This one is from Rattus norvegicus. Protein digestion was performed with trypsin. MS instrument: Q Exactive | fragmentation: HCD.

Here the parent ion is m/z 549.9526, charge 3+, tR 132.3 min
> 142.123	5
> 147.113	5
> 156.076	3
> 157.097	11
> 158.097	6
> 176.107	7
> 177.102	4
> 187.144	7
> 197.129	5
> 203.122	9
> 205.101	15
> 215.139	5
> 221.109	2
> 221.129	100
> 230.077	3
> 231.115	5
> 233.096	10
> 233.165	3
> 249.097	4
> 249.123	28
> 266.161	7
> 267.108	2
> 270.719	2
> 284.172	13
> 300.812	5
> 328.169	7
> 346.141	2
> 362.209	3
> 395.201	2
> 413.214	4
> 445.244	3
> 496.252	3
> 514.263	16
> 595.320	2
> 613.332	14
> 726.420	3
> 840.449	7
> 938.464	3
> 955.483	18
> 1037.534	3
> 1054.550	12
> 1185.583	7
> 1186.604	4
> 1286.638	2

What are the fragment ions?
y1+ at 147.11, internal-LT-CO at 187.14, internal-LT-H2O at 197.13, internal-TM-CO at 205.10, internal-LT at 215.14, a2+ at 221.13, internal-DN at 230.08, b2-H2O+ at 231.12, internal-TM at 233.10, internal-EH-H2O at 249.10, b2+ at 249.12, y2-H2O+ at 266.16, internal-EH at 267.11, y2+ at 284.17, internal-MVD at 346.14, b3+ at 362.21, y3-H2O+ at 395.20, y3+ at 413.21, b4-H2O+ at 445.24, y4-H2O+ at 496.25, y4+ at 514.26, y5-H2O+ at 595.32, y5+ at 613.33, y6+ at 726.42, y7+ at 840.45, y8-NH3+ at 938.46, y8+ at 955.48, y9-NH3+ at 1037.53, y9+ at 1054.55, y10+ at 1185.58, y11+ at 1286.64

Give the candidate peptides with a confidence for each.
TFLTMVDNLVTEHK (very high)

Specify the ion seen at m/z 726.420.
The peak at m/z 726.420 is assigned to y6+, which represents the last 6 residues (LVTEHK), charge 1+.

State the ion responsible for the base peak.
Assignment for m/z 221.129: a2+, i.e. the first 2 residues (TF), charge 1+, minus CO.

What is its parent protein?
Cytochrome P450 2D3 (Cyp2d3, P12938), residues 249 to 262.

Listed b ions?
b2 and b3.